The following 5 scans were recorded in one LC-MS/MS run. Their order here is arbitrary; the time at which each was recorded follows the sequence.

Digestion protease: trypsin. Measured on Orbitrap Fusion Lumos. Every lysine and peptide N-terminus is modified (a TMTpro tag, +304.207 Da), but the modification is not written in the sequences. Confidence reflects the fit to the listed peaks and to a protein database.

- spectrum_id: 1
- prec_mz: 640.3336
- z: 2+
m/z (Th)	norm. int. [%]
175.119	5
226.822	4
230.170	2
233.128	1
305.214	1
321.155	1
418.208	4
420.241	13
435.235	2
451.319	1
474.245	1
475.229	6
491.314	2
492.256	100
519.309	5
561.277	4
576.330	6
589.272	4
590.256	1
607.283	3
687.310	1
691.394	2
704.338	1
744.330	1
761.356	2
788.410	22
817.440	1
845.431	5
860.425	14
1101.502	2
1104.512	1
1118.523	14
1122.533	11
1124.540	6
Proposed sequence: DVGPN[Deamidated]GPYR
How sure: 99%
Peak labels: 175.119 is y1, 435.235 is y3, 492.256 is y4, 607.283 is y5, 704.338 is y6, 761.356 is y7, 860.425 is y8, 420.241 is b1, 519.309 is b2, 576.330 is b3, 788.410 is b5, 845.431 is b6, 321.155 is y2-NH3, 418.208 is y3-NH3, 474.245 is y4-H2O, 475.229 is y4-NH3, 590.256 is y5-NH3, 687.310 is y6-NH3, 744.330 is y7-NH3, 491.314 is a2, 817.440 is a6, 305.214 is cleaved tag
tR = 40.2 min

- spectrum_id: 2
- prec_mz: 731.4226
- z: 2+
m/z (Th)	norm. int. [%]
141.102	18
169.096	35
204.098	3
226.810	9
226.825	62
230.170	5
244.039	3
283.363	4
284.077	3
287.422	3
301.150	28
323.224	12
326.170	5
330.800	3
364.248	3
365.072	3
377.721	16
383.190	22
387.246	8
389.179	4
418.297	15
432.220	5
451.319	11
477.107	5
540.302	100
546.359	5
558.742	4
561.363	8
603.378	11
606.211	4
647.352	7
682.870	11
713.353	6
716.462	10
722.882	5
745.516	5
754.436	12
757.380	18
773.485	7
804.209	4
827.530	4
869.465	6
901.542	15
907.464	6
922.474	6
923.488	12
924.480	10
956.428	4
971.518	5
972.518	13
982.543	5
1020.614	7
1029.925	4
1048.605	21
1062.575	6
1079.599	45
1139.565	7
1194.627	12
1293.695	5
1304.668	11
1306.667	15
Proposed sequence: IQGIGAGFIPAN
How sure: 99%
Peak labels: 204.098 is y2, 301.150 is y3, 418.297 is b1, 546.359 is b2, 603.378 is b3, 716.462 is b4, 773.485 is b5, 901.542 is b7, 1048.605 is b8, 1020.614 is a8
tR = 82.2 min

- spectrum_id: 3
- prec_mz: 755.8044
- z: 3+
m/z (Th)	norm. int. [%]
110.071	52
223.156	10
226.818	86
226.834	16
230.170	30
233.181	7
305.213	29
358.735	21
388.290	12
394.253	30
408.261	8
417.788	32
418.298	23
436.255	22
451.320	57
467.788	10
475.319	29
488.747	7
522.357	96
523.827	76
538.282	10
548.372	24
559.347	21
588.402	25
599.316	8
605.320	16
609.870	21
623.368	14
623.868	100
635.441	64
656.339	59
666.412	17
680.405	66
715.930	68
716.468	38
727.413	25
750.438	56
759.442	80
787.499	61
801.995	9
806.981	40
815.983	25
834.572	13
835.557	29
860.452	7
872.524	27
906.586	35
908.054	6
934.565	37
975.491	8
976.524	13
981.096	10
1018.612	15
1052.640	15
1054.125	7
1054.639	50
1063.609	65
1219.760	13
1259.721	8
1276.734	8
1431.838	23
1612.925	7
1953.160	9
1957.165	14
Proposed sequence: PKPDAEIASLLAK
How sure: 99%
Peak labels: 451.320 is y1, 522.357 is y2, 635.441 is y3, 835.557 is y5, 906.586 is y6, 1219.760 is y9, 1431.838 is y11, 834.572 is b2, 417.788 is b2++, 523.827 is b4++, 559.347 is b5++, 623.868 is b6++, 680.405 is b7++, 715.930 is b8++, 759.442 is b9++, 815.983 is b10++, 872.524 is b11++, 908.054 is b12++, 750.438 is b9-H2O++, 806.981 is b10-H2O++, 305.213 is cleaved tag
tR = 81.2 min

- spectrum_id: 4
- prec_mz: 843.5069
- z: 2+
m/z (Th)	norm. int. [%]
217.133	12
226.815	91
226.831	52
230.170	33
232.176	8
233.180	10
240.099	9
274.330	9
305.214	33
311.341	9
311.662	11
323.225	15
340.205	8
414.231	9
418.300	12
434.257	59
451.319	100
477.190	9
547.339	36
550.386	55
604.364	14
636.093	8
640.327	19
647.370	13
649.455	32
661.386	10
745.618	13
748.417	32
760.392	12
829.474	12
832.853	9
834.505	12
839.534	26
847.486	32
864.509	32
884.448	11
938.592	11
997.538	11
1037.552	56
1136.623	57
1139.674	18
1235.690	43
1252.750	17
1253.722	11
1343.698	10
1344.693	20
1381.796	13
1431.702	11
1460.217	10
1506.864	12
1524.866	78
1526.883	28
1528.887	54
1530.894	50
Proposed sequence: EIGGSVW[Trp->Kynurenin]VVK
How sure: 90%
Peak labels: 451.319 is y1, 550.386 is y2, 649.455 is y3, 839.534 is y4, 938.592 is y5, 1139.674 is y8, 1252.750 is y9, 434.257 is b1, 547.339 is b2, 604.364 is b3, 661.386 is b4, 748.417 is b5, 847.486 is b6, 1037.552 is b7, 1136.623 is b8, 1235.690 is b9, 829.474 is b6-H2O, 834.505 is precursor-H2O++, 305.214 is cleaved tag
tR = 74.1 min

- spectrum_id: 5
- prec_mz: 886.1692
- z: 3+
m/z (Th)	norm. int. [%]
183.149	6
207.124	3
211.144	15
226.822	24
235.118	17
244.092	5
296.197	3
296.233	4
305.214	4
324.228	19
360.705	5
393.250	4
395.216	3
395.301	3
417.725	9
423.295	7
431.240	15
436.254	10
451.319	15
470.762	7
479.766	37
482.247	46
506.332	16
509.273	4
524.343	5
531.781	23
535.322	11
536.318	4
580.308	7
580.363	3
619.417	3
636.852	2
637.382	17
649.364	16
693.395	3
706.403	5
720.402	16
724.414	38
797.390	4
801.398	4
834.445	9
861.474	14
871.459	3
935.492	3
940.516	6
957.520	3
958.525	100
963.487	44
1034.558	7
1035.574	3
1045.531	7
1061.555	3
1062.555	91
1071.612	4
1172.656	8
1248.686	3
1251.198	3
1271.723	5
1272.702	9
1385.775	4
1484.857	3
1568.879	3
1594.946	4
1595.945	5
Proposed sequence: MVNANEVPLIVTIPHSGEK
How sure: 99%
Peak labels: 451.319 is y1, 580.363 is y2, 637.382 is y3, 724.414 is y4, 861.474 is y5, 431.240 is y5++, 958.525 is y6, 479.766 is y6++, 1071.612 is y7, 1172.656 is y8, 1271.723 is y9, 1594.946 is y12, 436.254 is b1, 535.322 is b2, 649.364 is b3, 720.402 is b4, 834.445 is b5, 963.487 is b6, 1062.555 is b7, 1272.702 is b9, 1385.775 is b10, 706.403 is y4-H2O, 940.516 is y6-H2O, 470.762 is y6-H2O++, 1045.531 is b7-NH3, 935.492 is a6, 1034.558 is a7, 183.149 is int. PL-CO, 207.124 is int. PH-CO, 211.144 is int. PL, 235.118 is int. PH, 244.092 is int. NE, 324.228 is int. PLI, 423.295 is int. VPLI, 524.343 is int. PLIVT, 305.214 is cleaved tag, 1595.945 is y12 isotope
tR = 81.2 min